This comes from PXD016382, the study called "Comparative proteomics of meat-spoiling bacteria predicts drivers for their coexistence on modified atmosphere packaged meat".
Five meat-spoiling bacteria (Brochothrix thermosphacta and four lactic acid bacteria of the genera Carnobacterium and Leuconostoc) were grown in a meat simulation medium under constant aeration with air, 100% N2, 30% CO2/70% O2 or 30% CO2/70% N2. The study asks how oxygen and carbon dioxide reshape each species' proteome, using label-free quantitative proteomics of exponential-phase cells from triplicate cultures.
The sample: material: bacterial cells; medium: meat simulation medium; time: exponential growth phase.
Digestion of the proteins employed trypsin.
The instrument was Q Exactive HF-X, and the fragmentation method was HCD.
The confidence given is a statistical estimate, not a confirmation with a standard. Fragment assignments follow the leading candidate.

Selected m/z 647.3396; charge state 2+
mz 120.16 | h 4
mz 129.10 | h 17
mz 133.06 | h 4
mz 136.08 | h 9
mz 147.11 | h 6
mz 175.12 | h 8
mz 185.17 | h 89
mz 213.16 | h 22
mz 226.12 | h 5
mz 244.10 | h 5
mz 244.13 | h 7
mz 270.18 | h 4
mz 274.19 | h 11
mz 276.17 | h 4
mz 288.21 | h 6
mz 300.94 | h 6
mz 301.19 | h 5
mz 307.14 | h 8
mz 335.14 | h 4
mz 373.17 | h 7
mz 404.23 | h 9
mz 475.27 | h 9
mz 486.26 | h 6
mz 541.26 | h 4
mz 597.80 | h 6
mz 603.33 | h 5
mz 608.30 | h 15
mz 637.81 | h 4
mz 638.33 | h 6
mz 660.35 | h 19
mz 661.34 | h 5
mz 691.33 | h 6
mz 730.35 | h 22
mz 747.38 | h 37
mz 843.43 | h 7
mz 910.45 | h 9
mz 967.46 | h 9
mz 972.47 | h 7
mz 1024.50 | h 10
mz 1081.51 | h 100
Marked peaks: 175.12: y(1), 276.17: y(2), 404.23: y(4), 475.27: y(5), 603.33: y(6), 660.35: y(7), 747.38: y(8), 910.45: y(9), 1024.50: y(11), 1081.51: y(12), 541.26: y(12)²⁺, 597.80: y(13)²⁺, 213.16: b(2), 270.18: b(3), 185.17: a(2), 335.14: int GGGY, 136.08: Y immonium
Best hit: VIGGGYSGQAGATR
P(correct): 0.99
Calculated monoisotopic mass: 1292.6473 Da
Share of listed intensity explained: 66%
Cleavages seen: 11 of 13
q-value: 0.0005
Protein match: Small ribosomal subunit protein uS9 (rpsI, A0AB35FZT5)
Location: 68-81
Organism: Leuconostoc gelidum
Specificity: one end was not made by the enzyme
Order taken from the database: G11-A12